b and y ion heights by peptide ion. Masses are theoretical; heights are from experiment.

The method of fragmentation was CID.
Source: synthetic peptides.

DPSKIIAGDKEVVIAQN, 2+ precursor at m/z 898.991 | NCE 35
261.119 2 y2
300.119 1 b3
332.156 8 y3
428.214 7 b4
445.241 8 y4
513.285 2 b10++
541.298 9 b5
544.309 6 y5
627.340 3 b12++
628.846 4 y12++
643.377 2 y6
654.382 19 b6
676.875 11 b13++
685.388 2 y13++
725.419 22 b7
733.417 24 b14++
749.435 5 y14++
768.935 16 b15++
772.420 1 y7
782.441 7 b8
792.951 4 y15++
832.965 100 b16++
841.478 81 y16++
1015.542 3 y9
1025.563 3 b10
1072.563 14 y10
1143.600 12 y11
1154.605 3 b11
1253.674 17 b12
1256.684 10 y12
1352.742 29 b13
1369.769 4 y13
1465.826 29 b14
1536.863 14 b15

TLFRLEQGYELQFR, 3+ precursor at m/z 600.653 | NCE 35
215.139 7 b2
259.658 5 b4++
322.187 16 y2
362.207 1 b3
380.721 2 b6++
428.222 7 y6++
444.751 11 b7++
450.246 17 y3
456.732 3 y7++
473.261 10 b8++
518.309 5 b4
520.762 11 y8++
554.793 33 b9++
563.330 28 y4
585.283 18 y9++
619.314 28 b10++
631.393 2 b5
641.825 1 y10++
675.856 9 b11++
692.373 26 y5
719.875 7 y11++
739.886 6 b12++
760.435 7 b6
793.410 100 y12++
813.420 9 b13++
849.952 1 y13++
855.436 5 y6
888.494 6 b7
912.457 11 y7
945.515 5 b8
1040.516 1 y8
1108.579 3 b9
1237.621 2 b10

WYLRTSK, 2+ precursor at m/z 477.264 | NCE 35
147.113 3 y1
234.145 2 y2
335.193 4 y3
350.150 21 b2
384.224 3 y6++
404.211 2 b6++
463.234 4 b3
491.294 14 y4
604.378 100 y5
619.335 5 b4
720.383 4 b5
767.441 32 y6
807.415 19 b6

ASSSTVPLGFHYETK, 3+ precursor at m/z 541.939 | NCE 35
248.160 8 y2
546.280 8 y9++
595.814 20 y10++
646.338 36 y11++
688.828 4 b13++
689.854 28 y12++
733.370 100 y13++
776.886 12 y14++

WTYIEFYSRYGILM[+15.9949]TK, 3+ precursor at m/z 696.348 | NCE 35
288.134 5 b2
395.196 1 y3
451.198 2 b3
499.279 2 y8++
508.280 5 y4
542.795 8 y9++
564.282 2 b4
621.364 3 y5
623.798 4 b9++
624.326 15 y10++
678.385 14 y6
733.841 2 b11++
762.382 26 y12++
790.383 2 b12++
818.924 28 y13++
841.449 7 y7
900.455 100 y14++
950.979 15 y15++
970.966 3 b15++

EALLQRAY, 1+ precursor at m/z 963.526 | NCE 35
314.171 5 b3
409.219 9 y3
427.255 3 b4
537.278 8 y4
555.314 3 b5
650.362 7 y5
711.415 59 b6
763.446 5 y6
782.452 35 b7
834.483 100 y7